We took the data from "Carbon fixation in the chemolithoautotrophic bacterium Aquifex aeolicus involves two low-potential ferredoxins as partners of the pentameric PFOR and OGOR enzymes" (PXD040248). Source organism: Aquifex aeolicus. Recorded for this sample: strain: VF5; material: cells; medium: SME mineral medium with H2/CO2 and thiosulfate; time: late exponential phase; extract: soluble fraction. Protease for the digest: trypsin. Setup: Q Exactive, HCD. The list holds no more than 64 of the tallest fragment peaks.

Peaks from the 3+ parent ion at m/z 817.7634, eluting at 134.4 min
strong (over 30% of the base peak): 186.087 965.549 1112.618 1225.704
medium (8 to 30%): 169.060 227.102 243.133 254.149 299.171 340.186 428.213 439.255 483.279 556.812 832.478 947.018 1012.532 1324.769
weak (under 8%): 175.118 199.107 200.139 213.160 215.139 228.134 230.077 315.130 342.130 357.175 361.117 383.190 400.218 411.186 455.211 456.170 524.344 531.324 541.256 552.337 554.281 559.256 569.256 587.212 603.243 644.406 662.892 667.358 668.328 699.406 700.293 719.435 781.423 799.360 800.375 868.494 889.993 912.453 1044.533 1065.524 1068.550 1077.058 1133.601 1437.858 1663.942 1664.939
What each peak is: 169.060 -> b2-NH3; 175.118 -> y1; 186.087 -> b2; 199.107 -> int. PE-CO; 200.139 -> int. NL-CO; 213.160 -> int. IV; 215.139 -> int. TL; 227.102 -> int. PE; 228.134 -> int. NL; 230.077 -> int. ND; 243.133 -> int. LE; 299.171 -> b3; 340.186 -> int. PEI; 342.130 -> int. DPE; 357.175 -> int. NLE; 361.117 -> int. MND; 400.218 -> a4; 411.186 -> b4-NH3; 428.213 -> b4; 439.255 -> int. PEIV; 455.211 -> int. DPEI; 456.170 -> int. NDPE; 483.279 -> y9^2+; 531.324 -> y5; 552.337 -> int. PEIVL; 556.812 -> y10^2+; 559.256 -> b5; 644.406 -> y6; 662.892 -> y12^2+; 699.406 -> int. PEIVLF; 719.435 -> y13^2+; 832.478 -> y15^2+; 868.494 -> y8; 889.993 -> y16^2+; 947.018 -> y17^2+; 965.549 -> y9; 1012.532 -> y18^2+; 1068.550 -> y19-NH3^2+; 1077.058 -> y19^2+; 1112.618 -> y10; 1133.601 -> y20^2+; 1225.704 -> y11; 1324.769 -> y12; 1437.858 -> y13; 1663.942 -> y15; 1664.939 -> y15 isotope
Putative IDs: {"ANLEMNDPEIVLFPSHLATLAR": "99%"}
Mods: none
Molecular formula: C109H175N29O33S
Calculated mass: 2450.2628 Da
Error: +2.3 ppm
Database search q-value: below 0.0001
Precursor neutral mass: 2450.268 Da